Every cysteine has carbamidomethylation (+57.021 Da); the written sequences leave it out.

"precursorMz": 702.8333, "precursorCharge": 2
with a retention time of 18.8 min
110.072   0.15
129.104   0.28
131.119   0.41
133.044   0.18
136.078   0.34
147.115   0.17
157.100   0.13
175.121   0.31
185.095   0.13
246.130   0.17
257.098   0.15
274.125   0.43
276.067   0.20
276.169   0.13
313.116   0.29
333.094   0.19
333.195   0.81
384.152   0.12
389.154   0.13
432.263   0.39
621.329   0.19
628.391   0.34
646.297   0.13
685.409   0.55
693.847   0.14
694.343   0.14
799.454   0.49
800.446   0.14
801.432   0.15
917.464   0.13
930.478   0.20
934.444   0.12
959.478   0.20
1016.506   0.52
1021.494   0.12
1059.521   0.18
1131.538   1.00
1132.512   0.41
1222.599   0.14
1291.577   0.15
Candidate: ICDGCNGPVVGTR
Estimated confidence: firm
Mods: only the fixed ones
Molecular formula: C55H93N19O20S2
Theoretical neutral mass: 1403.6286 Da
Explained intensity: 62%
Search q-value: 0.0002
Termini: one end was not made by the enzyme
Residues the ladder does not order: P8-V9
Identified fragments: y1 (175.121), y2 (276.169), y3 (333.195), y4 (432.263), y6 (628.391), y7 (685.409), y8 (799.454), y9 (959.478), y10 (1016.506), y11 (1131.538), y12 (1291.577), y12++ (646.297), b2 (274.125), b3 (389.154), a2 (246.130), int VG-CO (129.104), int VG (157.100), int CD (276.067), immonium C(cam) (133.044)

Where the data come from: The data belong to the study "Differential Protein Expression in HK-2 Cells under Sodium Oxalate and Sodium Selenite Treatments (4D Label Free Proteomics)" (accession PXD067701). Sample: Homo sapiens. Human proximal tubular HK-2 cells were exposed to sodium oxalate (with sodium selenite also studied) to investigate oxalate-induced injury and ferroptosis by label-free proteomics. These runs hold untreated HK-2 cells and sodium oxalate-treated cells, three replicates each. Sample details: strain: HK-2; material: cells. Proteolysis: trypsin. Spectra from Q Exactive, fragmentation method HCD.